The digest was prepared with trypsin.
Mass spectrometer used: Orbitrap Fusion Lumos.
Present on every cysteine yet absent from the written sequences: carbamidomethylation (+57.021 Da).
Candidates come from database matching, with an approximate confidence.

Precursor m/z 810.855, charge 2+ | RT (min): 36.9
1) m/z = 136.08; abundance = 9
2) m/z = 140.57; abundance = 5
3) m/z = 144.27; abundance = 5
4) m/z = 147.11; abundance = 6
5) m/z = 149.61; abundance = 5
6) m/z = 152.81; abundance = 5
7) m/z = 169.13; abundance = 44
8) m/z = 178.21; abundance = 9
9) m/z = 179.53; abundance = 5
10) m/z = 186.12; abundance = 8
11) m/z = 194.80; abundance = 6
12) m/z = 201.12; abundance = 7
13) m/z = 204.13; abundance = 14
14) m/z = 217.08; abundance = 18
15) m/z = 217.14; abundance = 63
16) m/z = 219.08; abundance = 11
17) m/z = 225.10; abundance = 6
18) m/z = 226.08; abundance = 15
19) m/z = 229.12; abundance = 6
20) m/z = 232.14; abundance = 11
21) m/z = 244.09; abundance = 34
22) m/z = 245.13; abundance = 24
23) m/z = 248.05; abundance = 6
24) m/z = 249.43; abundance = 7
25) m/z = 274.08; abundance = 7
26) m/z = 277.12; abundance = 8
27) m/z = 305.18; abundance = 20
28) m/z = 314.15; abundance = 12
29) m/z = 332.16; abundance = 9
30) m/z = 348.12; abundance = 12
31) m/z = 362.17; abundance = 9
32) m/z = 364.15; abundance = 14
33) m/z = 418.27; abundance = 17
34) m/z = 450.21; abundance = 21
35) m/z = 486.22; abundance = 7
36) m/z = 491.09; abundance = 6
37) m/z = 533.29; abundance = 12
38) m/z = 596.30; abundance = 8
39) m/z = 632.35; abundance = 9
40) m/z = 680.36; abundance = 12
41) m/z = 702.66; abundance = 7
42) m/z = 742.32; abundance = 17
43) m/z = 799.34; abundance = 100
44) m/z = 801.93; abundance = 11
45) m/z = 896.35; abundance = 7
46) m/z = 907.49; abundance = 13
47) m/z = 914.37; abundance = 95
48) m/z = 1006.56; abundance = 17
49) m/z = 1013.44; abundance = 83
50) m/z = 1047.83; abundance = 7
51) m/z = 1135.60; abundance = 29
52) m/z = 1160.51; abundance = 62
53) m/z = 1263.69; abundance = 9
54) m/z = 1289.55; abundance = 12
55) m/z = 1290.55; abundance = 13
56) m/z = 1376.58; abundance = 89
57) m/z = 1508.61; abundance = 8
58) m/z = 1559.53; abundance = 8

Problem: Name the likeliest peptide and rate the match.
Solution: IMSEFVN[Deamidated]GYESMGR (confident, 99%)

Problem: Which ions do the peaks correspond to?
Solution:
y7	799.34
y8	914.37
y12	1376.58
y9	1013.44
a2	217.14
y10	1160.51
b2	245.13
y4	450.21
int. SE	217.08
y6	742.32
int. SEF	364.15
y11 M+1	1290.55
y11	1289.55
int. MSE	348.12
b3-H2O	314.15
y2	232.14
int. MS	219.08
int. FVN[Deamidated]	362.17
b3	332.16
Y immonium	136.08
int. EF	277.12

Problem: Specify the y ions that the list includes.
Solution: y2, y4, y6, y7, y8, y9, y10, y11 and y12.